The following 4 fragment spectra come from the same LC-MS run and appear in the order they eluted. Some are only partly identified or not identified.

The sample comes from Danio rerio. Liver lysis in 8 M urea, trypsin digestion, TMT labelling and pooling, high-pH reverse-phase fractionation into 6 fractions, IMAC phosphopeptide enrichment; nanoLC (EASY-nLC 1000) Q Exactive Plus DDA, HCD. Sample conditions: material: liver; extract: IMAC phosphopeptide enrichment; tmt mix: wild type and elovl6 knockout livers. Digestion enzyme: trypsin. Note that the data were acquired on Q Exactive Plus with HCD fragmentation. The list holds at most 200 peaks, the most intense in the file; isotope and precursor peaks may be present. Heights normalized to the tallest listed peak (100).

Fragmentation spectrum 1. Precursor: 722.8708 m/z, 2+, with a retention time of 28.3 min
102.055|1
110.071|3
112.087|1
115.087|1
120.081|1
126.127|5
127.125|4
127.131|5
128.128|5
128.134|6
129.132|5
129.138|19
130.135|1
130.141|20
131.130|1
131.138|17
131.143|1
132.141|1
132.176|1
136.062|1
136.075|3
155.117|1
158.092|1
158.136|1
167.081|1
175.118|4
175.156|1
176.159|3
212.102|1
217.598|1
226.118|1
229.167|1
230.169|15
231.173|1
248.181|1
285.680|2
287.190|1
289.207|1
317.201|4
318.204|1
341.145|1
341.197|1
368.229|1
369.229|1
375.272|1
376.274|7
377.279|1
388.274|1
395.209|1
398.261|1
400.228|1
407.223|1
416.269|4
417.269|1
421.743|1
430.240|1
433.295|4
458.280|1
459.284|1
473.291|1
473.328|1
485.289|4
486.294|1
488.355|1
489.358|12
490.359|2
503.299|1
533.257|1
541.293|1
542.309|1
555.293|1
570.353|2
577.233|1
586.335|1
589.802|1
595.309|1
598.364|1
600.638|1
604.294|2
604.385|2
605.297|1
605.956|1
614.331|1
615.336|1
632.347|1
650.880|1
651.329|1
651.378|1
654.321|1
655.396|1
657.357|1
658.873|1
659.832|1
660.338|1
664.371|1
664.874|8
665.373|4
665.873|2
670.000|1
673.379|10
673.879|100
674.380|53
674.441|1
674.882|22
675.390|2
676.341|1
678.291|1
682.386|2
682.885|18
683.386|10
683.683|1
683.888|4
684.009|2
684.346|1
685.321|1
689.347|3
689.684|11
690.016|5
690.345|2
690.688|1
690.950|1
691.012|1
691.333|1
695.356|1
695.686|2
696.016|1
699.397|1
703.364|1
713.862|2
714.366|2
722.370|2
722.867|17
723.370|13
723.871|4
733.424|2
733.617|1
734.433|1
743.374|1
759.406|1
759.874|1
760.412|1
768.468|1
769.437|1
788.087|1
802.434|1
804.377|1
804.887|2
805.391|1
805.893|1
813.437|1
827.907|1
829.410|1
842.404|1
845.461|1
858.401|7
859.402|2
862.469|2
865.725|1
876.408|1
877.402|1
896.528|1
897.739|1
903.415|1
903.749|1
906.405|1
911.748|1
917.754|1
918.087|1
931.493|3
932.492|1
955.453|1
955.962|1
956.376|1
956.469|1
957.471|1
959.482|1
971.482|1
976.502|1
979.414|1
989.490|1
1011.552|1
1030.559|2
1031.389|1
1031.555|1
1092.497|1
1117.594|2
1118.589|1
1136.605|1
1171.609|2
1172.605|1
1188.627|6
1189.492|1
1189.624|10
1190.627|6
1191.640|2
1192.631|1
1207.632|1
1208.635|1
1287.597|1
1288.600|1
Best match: (tmt)-SVS(ph)EEDLK(tmt)
Estimated probability: 99%
Calculated monoisotopic mass: 1443.7264 Da | Mass error: +0.5 ppm | Protein match: Myosin light chain kinase, smooth muscle (mylka, A0A8M3BC88) | Species: Danio rerio
Fragment annotation: 102.06: E immonium; 126.13: reporter; 127.13: reporter; 127.13: reporter; 128.13: reporter; 128.13: reporter; 129.13: reporter; 129.14: reporter; 130.14: reporter; 130.14: reporter; 131.13: reporter; 131.14: reporter; 131.14: reporter; 132.14: reporter isotope; 230.17: whole tag; 231.17: whole tag isotope; 289.21: a1+; 317.20: b1+; 318.20: b1+ isotope; 376.27: y1+; 377.28: y1+ isotope; 388.27: a2+; 398.26: b2-H2O+; 416.27: b2+; 417.27: b2+ isotope; 485.29: b3-H3PO4+; 486.29: b3-H3PO4+ isotope; 489.36: y2+; 490.36: y2+ isotope; 604.39: y3+; 614.33: b4-H3PO4+; 615.34: b4-H3PO4+ isotope; 673.88: precursor-H3PO4++; 674.38: precursor-H3PO4++ isotope; 674.88: precursor-H3PO4++ 2nd isotope; 675.39: precursor-H3PO4++ 3rd isotope; 713.86: precursor-H2O++; 714.37: precursor-H2O++ isotope; 722.87: precursor++; 723.37: precursor++ isotope; 723.87: precursor++ 2nd isotope; 733.42: y4+; 734.43: y4+ isotope; 743.37: b5-H3PO4+; 858.40: b6-H3PO4+; 859.40: b6-H3PO4+ isotope; 862.47: y5+; 931.49: y6-H3PO4+; 932.49: y6-H3PO4+ isotope; 956.38: b6+; 971.48: b7-H3PO4+; 1030.56: y7-H3PO4+; 1031.56: y7-H3PO4+ isotope

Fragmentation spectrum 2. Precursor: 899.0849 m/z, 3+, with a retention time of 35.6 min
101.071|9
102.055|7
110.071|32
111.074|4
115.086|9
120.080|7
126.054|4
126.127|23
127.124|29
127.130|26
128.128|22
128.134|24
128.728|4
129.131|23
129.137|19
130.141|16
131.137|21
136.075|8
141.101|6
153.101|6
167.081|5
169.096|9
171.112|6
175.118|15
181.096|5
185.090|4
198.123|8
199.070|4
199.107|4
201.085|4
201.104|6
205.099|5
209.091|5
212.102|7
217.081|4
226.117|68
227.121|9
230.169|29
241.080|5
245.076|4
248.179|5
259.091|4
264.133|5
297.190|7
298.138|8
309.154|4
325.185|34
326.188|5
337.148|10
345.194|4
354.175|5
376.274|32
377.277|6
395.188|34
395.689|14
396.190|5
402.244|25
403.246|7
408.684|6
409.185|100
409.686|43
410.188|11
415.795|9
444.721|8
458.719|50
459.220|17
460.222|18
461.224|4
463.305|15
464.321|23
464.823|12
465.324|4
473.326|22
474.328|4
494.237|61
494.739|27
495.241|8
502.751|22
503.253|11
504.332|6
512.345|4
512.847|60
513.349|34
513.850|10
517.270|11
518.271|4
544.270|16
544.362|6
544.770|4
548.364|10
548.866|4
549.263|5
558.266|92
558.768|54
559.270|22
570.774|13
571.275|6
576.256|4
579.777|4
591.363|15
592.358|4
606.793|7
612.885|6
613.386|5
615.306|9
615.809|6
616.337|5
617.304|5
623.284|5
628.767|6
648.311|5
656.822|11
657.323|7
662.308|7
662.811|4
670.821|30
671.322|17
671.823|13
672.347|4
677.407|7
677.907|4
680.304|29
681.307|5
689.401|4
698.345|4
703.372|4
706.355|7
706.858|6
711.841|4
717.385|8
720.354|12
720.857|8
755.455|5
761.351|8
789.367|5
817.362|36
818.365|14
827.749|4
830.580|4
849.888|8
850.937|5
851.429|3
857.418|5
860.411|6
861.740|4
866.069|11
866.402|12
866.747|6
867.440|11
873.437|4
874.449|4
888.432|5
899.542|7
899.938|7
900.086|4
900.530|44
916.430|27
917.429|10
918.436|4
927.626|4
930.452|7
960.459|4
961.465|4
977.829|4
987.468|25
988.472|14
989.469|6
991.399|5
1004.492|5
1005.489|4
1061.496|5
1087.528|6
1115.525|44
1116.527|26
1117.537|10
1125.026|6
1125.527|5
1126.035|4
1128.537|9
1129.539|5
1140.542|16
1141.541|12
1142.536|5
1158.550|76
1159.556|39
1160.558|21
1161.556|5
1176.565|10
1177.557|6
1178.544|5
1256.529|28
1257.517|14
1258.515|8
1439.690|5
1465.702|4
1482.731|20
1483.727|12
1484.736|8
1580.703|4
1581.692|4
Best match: (tmt)-DDYGHVAQPQVPMGSS(ph)TVDLNR
Estimated probability: 55%
Competing matches: (tmt)-DDYGHVAQPQVPMGS(ph)STVDLNR - 40%
Protein match: ARVCF delta catenin family member b isoform X1 (arvcfb, A0A8M3B2J5) | Species: Danio rerio
Fragment annotation (best match): 101.07: Q immonium; 110.07: H immonium; 111.07: H immonium isotope; 126.13: reporter; 127.12: reporter; 127.13: reporter; 128.13: reporter; 128.13: reporter; 129.13: reporter; 129.14: reporter; 130.14: reporter; 131.14: reporter; 136.08: Y immonium; 171.11: internal-VA; 175.12: y1+; 198.12: internal-QP-CO; 226.12: internal-QP; 227.12: internal-QP isotope; 230.17: whole tag; 325.19: internal-PQV; 326.19: internal-PQV isotope; 345.19: b1+; 354.18: internal-QPQ; 402.24: y3+; 403.25: y3+ isotope; 409.19: b5++; 409.69: b5++ isotope; 410.19: b5++ 2nd isotope; 458.72: b6++; 459.22: b6++ isotope; 460.22: b2+; 461.22: b2+ isotope; 494.24: b7++; 494.74: b7++ isotope; 495.24: b7++ 2nd isotope; 517.27: y4+; 518.27: y4+ isotope; 549.26: b8-H2O++; 558.27: b8++; 558.77: b8++ isotope; 559.27: b8++ 2nd isotope; 579.78: y11-H3PO4++; 606.79: b9++; 616.34: y5+; 623.28: b3+; 628.77: y11++; 662.31: b10-NH3++; 662.81: b10-NH3++ isotope; 670.82: b10++; 671.32: b10++ isotope; 671.82: b10++ 2nd isotope; 680.30: b4+; 681.31: b4+ isotope; 711.84: b11-NH3++; 717.39: y6+; 720.35: b11++; 720.86: b11++ isotope; 789.37: a5+; 817.36: b5+; 818.37: b5+ isotope; 873.44: y8-H3PO4+; 888.43: a6+; 916.43: b6+; 917.43: b6+ isotope; 918.44: b6+ 2nd isotope; 930.45: y9-H3PO4+; 987.47: b7+; 988.47: b7+ isotope; 989.47: b7+ 2nd isotope; 1061.50: y10-H3PO4+; 1087.53: a8+; 1115.53: b8+; 1116.53: b8+ isotope; 1117.54: b8+ 2nd isotope; 1158.55: y11-H3PO4+; 1159.56: y11-H3PO4+ isotope; 1160.56: y11-H3PO4+ 2nd isotope; 1161.56: y11-H3PO4+ 3rd isotope; 1256.53: y11+; 1439.69: b11+; 1482.73: y14-H3PO4+; 1483.73: y14-H3PO4+ isotope; 1484.74: y14-H3PO4+ 2nd isotope; 1580.70: y14+

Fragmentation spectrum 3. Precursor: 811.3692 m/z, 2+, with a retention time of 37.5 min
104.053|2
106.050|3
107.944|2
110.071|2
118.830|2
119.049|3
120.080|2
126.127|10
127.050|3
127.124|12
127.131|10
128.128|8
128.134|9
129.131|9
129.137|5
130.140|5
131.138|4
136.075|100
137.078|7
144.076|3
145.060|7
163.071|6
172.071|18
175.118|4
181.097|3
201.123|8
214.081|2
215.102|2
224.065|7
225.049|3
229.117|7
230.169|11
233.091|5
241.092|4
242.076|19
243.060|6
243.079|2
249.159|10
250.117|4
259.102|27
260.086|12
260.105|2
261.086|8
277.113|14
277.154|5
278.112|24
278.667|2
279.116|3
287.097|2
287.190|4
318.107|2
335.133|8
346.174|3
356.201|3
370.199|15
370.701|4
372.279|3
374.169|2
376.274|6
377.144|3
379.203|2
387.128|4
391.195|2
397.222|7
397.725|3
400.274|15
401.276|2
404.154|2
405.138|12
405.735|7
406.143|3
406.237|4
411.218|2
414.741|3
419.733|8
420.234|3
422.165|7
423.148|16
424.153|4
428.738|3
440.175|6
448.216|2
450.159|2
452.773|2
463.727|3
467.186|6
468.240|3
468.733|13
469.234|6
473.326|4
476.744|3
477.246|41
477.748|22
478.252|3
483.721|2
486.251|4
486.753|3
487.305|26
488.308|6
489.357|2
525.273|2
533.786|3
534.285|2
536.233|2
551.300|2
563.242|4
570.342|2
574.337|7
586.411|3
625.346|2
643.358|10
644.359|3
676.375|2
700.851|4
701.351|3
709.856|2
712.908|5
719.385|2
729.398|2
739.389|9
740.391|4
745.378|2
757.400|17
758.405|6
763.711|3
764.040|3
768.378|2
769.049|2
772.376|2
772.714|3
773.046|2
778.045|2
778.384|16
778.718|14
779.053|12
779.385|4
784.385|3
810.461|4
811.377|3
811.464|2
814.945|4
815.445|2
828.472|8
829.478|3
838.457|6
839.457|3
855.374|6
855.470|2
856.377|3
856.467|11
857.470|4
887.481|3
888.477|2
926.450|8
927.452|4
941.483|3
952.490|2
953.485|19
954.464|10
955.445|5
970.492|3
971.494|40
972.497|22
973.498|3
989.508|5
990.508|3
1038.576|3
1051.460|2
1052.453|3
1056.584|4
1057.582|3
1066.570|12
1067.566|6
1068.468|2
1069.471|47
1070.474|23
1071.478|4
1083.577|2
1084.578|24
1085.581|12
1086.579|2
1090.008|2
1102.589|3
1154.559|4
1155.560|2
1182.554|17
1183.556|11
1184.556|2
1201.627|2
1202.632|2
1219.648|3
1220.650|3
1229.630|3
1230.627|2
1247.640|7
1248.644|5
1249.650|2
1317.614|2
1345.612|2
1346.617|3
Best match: (tmt)-GLSSS(ph)NVDLYNGS
Estimated probability: 95%
Calculated monoisotopic mass: 1620.7235 Da | Mass error: +0.2 ppm | Protein match: Kinesin light chain (klc1b, Q7ZVT4) | Species: Danio rerio
Fragment annotation: 106.05: y1+; 126.13: reporter; 127.12: reporter; 127.13: reporter; 128.13: reporter; 128.13: reporter; 129.13: reporter; 129.14: reporter; 130.14: reporter; 131.14: reporter; 136.08: Y immonium; 137.08: Y immonium isotope; 144.08: internal-NG-CO; 145.06: y2-H2O+; 163.07: y2+; 172.07: internal-NG; 201.12: internal-LS; 215.10: internal-VD; 229.12: internal-DL; 230.17: whole tag; 249.16: internal-LY-CO; 250.12: internal-YN-CO; 259.10: y3-H2O+; 260.09: y3-NH3+; 260.11: y3-H2O+ isotope; 277.11: y3+; 277.15: internal-LY; 278.11: internal-YN; 279.12: internal-YN isotope; 287.19: b1+; 335.13: internal-YNG; 372.28: a2+; 391.20: internal-LYN; 400.27: b2+; 401.28: b2+ isotope; 422.17: y4-H2O+; 423.15: y4-NH3+; 424.15: y4-NH3+ isotope; 440.18: y4+; 448.22: internal-LYNG; 487.31: b3+; 488.31: b3+ isotope; 536.23: y5-NH3+; 574.34: b4+; 643.36: b5-H3PO4+; 644.36: b5-H3PO4+ isotope; 757.40: b6-H3PO4+; 758.41: b6-H3PO4+ isotope; 855.37: b6+; 856.38: b6+ isotope; 856.47: b7-H3PO4+; 857.47: b7-H3PO4+ isotope; 971.49: b8-H3PO4+; 972.50: b8-H3PO4+ isotope; 973.50: b8-H3PO4+ 2nd isotope; 1051.46: b8-H2O+; 1052.45: b8-NH3+; 1069.47: b8+; 1070.47: b8+ isotope; 1071.48: b8+ 2nd isotope; 1084.58: b9-H3PO4+; 1085.58: b9-H3PO4+ isotope; 1086.58: b9-H3PO4+ 2nd isotope; 1154.56: a9+; 1155.56: a9+ isotope; 1182.55: b9+; 1183.56: b9+ isotope; 1184.56: b9+ 2nd isotope; 1247.64: b10-H3PO4+; 1248.64: b10-H3PO4+ isotope; 1249.65: b10-H3PO4+ 2nd isotope; 1317.61: a10+; 1345.61: b10+; 1346.62: b10+ isotope

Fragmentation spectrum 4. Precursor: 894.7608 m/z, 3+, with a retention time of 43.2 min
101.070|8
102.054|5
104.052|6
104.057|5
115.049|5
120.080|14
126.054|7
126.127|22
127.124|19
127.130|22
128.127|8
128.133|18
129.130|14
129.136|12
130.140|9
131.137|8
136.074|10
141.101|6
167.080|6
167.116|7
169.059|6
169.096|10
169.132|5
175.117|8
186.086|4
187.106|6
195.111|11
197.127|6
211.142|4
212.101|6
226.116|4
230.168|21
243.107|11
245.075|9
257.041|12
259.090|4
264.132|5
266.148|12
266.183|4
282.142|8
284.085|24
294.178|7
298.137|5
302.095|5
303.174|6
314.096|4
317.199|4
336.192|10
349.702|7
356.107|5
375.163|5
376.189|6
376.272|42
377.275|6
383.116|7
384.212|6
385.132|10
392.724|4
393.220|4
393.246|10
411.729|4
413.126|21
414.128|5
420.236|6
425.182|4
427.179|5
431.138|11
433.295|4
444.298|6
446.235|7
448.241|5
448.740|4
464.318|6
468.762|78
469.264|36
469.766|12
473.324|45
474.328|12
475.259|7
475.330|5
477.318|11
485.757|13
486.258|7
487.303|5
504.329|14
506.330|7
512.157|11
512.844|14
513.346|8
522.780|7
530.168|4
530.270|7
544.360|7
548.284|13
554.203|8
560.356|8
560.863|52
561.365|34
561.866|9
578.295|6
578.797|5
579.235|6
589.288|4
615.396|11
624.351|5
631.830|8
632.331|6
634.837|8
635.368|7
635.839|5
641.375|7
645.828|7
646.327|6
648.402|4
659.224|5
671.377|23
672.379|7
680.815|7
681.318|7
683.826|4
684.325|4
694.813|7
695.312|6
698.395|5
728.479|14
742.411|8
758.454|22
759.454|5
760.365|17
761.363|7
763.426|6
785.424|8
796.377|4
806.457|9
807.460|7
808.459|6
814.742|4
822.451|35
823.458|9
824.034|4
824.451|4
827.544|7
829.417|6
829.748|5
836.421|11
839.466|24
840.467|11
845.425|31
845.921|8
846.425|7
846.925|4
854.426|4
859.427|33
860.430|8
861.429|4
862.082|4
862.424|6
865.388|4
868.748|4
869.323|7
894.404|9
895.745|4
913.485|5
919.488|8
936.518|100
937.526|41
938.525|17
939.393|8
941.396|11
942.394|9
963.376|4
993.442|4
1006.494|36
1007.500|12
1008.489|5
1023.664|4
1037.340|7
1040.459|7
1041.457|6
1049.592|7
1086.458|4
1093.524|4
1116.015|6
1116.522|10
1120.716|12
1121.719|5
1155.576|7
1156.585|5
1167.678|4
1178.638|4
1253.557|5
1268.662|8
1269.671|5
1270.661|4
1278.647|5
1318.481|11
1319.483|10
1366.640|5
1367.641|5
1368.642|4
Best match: (tmt)-SSGSPDVFSS(ph)DEELPPAPVVSNR
Estimated probability: 65%
Competing matches: (tmt)-SSGSPDVFS(ph)SDEELPPAPVVSNR - 20%
Protein match: Thymopoietin a (tmpoa, Q5RGX4) | Species: Danio rerio
Fragment annotation (best match): 102.05: E immonium; 120.08: F immonium; 126.13: reporter; 127.12: reporter; 127.13: reporter; 128.13: reporter; 128.13: reporter; 129.13: reporter; 129.14: reporter; 130.14: reporter; 131.14: reporter; 175.12: y1+; 230.17: whole tag; 266.15: internal-PPA; 317.20: b1+; 336.19: y6++; 376.19: y3+; 420.24: y8++; 468.76: y9++; 469.26: y9++ isotope; 469.77: y9++ 2nd isotope; 475.26: y4+; 530.27: b4-H2O+; 548.28: b4+; 645.83: y12-NH3++; 646.33: y12-NH3++ isotope; 671.38: y6+; 672.38: y6+ isotope; 742.41: y7+; 760.37: b6+; 761.36: b6+ isotope; 839.47: y8+; 840.47: y8+ isotope; 859.43: b7+; 860.43: b7+ isotope; 861.43: b7+ 2nd isotope; 862.08: precursor-H3PO4+++; 862.42: precursor-H3PO4+++ isotope; 919.49: y9-NH3+; 936.52: y9+; 937.53: y9+ isotope; 938.53: y9+ 2nd isotope; 1006.49: b8+; 1007.50: b8+ isotope; 1049.59: y10+; 1093.52: b9+; 1178.64: y11+